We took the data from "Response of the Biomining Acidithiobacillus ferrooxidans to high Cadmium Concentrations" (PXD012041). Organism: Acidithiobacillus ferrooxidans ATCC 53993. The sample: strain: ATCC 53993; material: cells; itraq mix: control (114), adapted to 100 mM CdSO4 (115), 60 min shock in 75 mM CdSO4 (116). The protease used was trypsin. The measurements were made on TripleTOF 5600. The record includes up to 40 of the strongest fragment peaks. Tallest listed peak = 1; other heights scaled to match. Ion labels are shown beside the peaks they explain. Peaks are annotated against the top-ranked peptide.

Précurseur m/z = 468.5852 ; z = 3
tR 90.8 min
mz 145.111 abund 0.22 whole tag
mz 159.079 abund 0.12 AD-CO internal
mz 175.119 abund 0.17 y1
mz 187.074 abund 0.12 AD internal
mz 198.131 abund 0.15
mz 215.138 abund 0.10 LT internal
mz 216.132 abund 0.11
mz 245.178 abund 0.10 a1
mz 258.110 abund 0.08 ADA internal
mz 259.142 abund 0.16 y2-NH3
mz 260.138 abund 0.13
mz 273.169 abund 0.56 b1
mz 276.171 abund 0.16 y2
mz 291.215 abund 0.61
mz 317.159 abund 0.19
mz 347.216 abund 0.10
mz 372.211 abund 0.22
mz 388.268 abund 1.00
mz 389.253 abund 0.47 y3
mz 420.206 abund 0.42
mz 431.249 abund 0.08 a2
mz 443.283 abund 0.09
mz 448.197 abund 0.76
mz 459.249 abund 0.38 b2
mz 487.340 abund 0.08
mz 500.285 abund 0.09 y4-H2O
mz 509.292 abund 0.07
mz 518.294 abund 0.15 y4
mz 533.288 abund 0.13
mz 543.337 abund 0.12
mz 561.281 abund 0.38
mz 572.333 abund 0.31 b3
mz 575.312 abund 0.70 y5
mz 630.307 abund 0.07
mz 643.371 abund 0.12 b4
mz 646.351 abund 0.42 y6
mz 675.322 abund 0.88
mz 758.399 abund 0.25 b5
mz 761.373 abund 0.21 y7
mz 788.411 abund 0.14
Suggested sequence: (itraq4)-QWLADAGELTR (confidence 0.99)
Mods: an iTRAQ 4-plex tag on the N-terminus; Formula: C59[13C]3H98N17[15N]O19; Calculated mass: 1402.7327 Da; Explained intensity: 47%; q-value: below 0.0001; From protein: Probable inorganic carbon transporter subunit DabA (dabA, B5ERS0); Location: 610-620; Neutral mass: 1402.734 Da; Residues whose order the peaks leave open: none
Probable second peptide in the scan: (itraq4)-DGMLNLQVPK(itraq4) [z=3] - y1 291.215, b2 317.159, y2 388.268, b3 448.197, y3 487.340, b4 561.281, b5 675.322, b6 788.411